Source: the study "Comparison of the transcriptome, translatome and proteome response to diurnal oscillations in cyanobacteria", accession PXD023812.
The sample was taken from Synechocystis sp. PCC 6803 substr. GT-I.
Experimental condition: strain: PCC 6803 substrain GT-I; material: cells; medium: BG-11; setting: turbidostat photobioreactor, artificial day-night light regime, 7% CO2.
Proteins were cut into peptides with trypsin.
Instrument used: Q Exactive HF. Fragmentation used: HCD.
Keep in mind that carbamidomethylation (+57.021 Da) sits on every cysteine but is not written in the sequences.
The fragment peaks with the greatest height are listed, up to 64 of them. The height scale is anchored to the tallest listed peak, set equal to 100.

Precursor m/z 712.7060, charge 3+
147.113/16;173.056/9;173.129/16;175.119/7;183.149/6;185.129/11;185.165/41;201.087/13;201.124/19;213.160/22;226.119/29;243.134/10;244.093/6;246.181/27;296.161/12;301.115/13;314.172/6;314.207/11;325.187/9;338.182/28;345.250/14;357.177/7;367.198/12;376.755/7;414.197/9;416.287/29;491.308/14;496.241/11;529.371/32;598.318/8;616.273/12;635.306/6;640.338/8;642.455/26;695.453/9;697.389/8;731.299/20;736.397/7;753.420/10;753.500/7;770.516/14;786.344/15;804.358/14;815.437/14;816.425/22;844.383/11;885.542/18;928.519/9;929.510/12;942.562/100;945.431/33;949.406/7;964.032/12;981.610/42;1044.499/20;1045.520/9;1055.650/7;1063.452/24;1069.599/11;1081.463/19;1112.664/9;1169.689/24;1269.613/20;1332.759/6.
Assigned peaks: 147.113 y1 +K; 246.181 y2 +V; 345.250 y3 +V; 173.129 y3^2+; 416.287 y4 +A; 529.371 y5 +I; 642.455 y6 +I; 770.516 y7 +Q; 885.542 y8 +D; 942.562 y9 +G; 1055.650 y10 +I; 1112.664 y11 +G; 1169.689 y12 +G; 1332.759 y13 +Y; 213.160 b2 +VL; 804.358 b8; 1081.463 b11 +YGG; 786.344 b8-18; 949.406 b9-18; 1063.452 b11-18; 185.165 a2; 173.056 int. GN[+0.9840]; 185.129 int. IA; 244.093 int. DQ; 301.115 int. GDQ; 357.177 int. DQI; 414.197 int. IGDQ
Likeliest peptide: VLGTGN[+0.9840]CTYGGIGDQIIAVVK - high, 90%
Chemical formula: C93H154N24O31S; Monoisotopic mass: 2135.0933 Da; Error: +1.4 ppm; Matched intensity: 51%; Bonds covered: 14 of 20; Protein: Large ribosomal subunit protein uL14 (rplN, P73310); Protein positions: 24-44; Observed mass: 2135.096 Da; Residues whose order the peaks leave open: V1-L2, G3-T8